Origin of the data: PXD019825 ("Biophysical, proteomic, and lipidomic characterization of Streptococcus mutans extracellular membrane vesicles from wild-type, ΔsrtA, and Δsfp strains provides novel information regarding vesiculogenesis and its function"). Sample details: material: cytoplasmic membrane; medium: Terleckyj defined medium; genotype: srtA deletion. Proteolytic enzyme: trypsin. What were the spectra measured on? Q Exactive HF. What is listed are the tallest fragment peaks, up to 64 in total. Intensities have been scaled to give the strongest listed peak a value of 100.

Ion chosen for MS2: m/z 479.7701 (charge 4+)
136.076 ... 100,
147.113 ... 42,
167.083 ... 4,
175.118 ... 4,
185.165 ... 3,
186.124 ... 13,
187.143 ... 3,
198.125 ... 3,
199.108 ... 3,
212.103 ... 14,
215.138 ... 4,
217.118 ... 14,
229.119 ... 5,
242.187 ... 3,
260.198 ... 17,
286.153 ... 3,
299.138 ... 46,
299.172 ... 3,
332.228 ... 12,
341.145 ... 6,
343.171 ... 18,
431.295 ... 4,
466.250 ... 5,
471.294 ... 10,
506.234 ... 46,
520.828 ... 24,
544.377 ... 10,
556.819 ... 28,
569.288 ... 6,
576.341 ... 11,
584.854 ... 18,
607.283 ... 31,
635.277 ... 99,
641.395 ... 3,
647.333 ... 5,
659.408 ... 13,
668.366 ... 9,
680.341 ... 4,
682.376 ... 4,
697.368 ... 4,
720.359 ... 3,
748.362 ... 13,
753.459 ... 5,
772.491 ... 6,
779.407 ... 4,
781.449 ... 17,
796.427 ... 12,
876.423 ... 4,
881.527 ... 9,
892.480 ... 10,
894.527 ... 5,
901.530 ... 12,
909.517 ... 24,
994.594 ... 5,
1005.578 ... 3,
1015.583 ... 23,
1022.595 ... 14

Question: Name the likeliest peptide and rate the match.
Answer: REGYELQVSRPEVIIK
Estimated confidence: very strong, 99%

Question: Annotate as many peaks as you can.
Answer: 136.08: imm(Y), 147.11: y1+, 187.14: y3++, 229.12: int EV, 242.19: y2-H2O+, 260.20: y2+, 286.15: b2+, 343.17: b3+, 471.29: y8++, 506.23: b4+, 520.83: y9++, 576.34: y10-NH3++, 584.85: y10++, 607.28: a5+, 635.28: b5+, 641.40: y11++, 748.36: b6+, 876.42: b7+
Looks chimeric with: YYPNELDLVGKK, 3+, precursor 480.26. Ions: 332.23: y3+, 431.30: y4+, 544.38: y5+, 659.41: y6+, 772.49: y7+, 901.53: y8+, 1015.58: y9+